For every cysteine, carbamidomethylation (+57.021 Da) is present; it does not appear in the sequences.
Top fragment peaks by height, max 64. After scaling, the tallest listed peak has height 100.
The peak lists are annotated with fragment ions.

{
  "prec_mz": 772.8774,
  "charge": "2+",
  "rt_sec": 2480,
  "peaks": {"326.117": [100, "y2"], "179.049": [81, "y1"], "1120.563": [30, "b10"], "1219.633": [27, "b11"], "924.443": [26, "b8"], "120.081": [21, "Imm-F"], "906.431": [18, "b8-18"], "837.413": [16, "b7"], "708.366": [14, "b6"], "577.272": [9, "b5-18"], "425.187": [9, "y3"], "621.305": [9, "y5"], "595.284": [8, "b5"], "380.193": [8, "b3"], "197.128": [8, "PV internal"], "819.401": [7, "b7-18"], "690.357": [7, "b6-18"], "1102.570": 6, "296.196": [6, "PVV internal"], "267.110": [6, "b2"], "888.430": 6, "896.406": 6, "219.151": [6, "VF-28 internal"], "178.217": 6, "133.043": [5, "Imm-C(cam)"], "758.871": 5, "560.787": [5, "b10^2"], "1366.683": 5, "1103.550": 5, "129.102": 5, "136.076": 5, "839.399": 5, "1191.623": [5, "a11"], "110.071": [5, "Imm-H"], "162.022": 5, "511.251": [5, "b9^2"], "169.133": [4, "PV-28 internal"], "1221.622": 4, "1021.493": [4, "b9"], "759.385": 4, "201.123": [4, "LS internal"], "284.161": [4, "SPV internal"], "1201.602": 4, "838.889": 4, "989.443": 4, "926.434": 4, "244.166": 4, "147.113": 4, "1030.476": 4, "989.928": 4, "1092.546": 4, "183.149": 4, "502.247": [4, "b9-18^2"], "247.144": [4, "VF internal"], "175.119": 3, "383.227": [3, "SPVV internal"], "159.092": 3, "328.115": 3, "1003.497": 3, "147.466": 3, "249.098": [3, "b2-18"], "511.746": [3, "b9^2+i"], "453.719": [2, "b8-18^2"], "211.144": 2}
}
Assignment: EHLSQLESPVVFC (confidence 0.99)
PTMs: only the fixed ones | Mass error: +4.0 ppm | Cleavages seen: 10 of 12 | Specificity: one end was not made by the enzyme

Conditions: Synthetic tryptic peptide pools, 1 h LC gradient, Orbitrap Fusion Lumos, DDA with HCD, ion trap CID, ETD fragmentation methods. Conditions of this sample: run type: standard; material: synthetic tryptic peptide pool. Fragmentation | HCD. Source: synthetic peptides.